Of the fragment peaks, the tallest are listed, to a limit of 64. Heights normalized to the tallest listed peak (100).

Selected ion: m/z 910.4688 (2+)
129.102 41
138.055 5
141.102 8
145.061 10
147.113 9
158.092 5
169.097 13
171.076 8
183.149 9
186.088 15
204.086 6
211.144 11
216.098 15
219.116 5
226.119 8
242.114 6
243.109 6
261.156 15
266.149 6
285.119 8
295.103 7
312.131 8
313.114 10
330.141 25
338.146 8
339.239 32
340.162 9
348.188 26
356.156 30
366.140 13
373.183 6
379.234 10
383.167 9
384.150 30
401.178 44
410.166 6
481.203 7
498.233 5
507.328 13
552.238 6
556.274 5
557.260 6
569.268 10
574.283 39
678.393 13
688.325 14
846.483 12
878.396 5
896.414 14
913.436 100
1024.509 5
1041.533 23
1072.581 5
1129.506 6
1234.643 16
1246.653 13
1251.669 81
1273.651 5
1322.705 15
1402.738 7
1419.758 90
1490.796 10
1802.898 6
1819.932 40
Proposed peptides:
* SGANAPAPLKPQNPESNK [99%]
Calculated mass: 1818.9224 Da | Mass error: +0.3 ppm | Cleavages seen: 13 of 17 | Observed mass: 1818.923 Da
Interpreted peaks: 913.436: y8, 1419.758: y13, 1251.669: y11, 401.178: b5, 129.102: y1-H2O, 1819.932: precursor, 574.283: y5, 339.239: internal-PLK, 384.150: b5-NH3, 348.188: y3, 330.141: b4, 1041.533: y9, 1234.643: y11-NH3, 261.156: y2, 186.088: internal-AN, 216.098: b3, 1322.705: y12, 688.325: y6, 896.414: y8-NH3, 169.097: internal-AP, 678.393: internal-PLKPQN, 507.328: internal-PAPLK, 1246.653: b13, 211.144: internal-PL, 145.061: b2, 1490.796: y14, 313.114: b4-NH3, 569.268: b7, 379.234: internal-PAPL, 340.162: internal-PQN, 183.149: internal-PL-CO, 383.167: b5-H2O, 147.113: y1, 141.102: internal-AP-CO, 226.119: internal-PQ, 312.131: b4-H2O, 1402.738: y13-NH3, 481.203: b6-NH3, 373.183: a5, 243.109: internal-QN, 552.238: b7-NH3, 266.149: internal-PAP, 557.260: y5-NH3, 498.233: b6, 1024.509: y9-NH3, 158.092: internal-AN-CO, 556.274: y5-H2O

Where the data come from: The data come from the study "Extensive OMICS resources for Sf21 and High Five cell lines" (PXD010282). The study's record names Spodoptera frugiperda and Trichoplusia ni. Conditions of this sample: strain: Sf21; material: cells; extract: tryptic peptides, high pH reversed-phase prefractionated; method: MaxQuant Andromeda peak list, HCD FTMS. Cleaved with trypsin. These are deconvoluted peaks, so an ion of higher charge, the precursor included, can appear at its 1+ m/z.